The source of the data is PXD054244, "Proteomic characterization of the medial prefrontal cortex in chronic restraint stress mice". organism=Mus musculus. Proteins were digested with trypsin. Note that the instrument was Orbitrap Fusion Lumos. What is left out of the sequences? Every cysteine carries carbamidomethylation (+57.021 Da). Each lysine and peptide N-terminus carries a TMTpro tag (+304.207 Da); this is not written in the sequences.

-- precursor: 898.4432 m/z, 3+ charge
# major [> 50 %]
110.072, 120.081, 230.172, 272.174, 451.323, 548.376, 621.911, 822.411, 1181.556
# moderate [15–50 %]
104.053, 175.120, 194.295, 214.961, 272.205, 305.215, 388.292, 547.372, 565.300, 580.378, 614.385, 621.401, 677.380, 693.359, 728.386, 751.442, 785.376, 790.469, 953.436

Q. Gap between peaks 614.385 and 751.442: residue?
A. Observed 137.057, residue mass 137.059, matched to histidine (H).

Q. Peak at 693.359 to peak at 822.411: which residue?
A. Between the peaks lies a gap of 129.052, matching glutamate (E), for which the residue mass is 129.043.

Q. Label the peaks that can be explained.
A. 451.323 y1 +K, 614.385 y2 +Y, 751.442 y3 +H, 565.300 b2 +ME, 693.359 b3 +Q, 822.411 b4 +E, 953.436 b5 +M, 1181.556 b7 +ID, 104.053 Imm-M, 110.072 Imm-H, 120.081 Imm-F, 305.215 intact tag

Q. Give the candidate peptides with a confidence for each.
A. MEQEMIDFIADSNNHYK - 90%

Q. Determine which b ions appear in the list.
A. b2, b3, b4, b5 and b7.

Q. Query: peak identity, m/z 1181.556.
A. That's b7 at m/z 1181.556, in other words the first 7 residues (MEQEMID), charge 1+.